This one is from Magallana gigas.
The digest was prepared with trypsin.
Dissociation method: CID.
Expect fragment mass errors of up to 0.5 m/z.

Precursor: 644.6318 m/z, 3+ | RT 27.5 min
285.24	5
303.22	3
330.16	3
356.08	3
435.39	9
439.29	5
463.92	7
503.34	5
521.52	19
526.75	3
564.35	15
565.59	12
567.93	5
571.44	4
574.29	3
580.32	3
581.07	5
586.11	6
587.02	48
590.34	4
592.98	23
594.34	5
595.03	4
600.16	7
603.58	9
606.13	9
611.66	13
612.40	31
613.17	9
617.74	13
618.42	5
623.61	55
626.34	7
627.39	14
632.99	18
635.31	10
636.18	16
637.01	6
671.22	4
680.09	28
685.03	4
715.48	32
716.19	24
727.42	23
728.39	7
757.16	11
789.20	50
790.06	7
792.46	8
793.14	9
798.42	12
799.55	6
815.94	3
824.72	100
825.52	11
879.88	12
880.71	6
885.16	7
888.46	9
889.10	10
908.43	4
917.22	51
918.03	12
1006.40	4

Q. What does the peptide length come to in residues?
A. 17 amino acid residues.

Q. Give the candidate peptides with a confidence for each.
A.
1) VGQAM[Oxidation]ASTEDKAYEIM[Oxidation]R (99%)

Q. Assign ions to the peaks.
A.
435.39,y3+
564.35,y4+
727.42,y5+
798.42,y6+
521.52,y8++
586.11,y9++
636.18,y10++
680.09,y11++
715.48,y12++
789.20,y13++
824.72,y14++
888.46,y15++
592.98,y15+++
917.22,y16++
285.24,b3+
503.34,b5+
574.29,b6+
1006.40,b10+
567.93,b11++
603.58,b12++
685.03,b13++
627.39,y10-H2O++
728.39,y5+ isotope
799.55,y6+ isotope

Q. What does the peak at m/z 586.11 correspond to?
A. The signal at m/z 586.11 corresponds to y9++, namely the last 9 residues (EDKAYEIMR), charge 2+.

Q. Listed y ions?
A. y3, y4, y5, y6, y8, y9, y10, y11, y12, y13, y14, y15 and y16.

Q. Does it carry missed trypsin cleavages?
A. Missed sites: 1, after K11.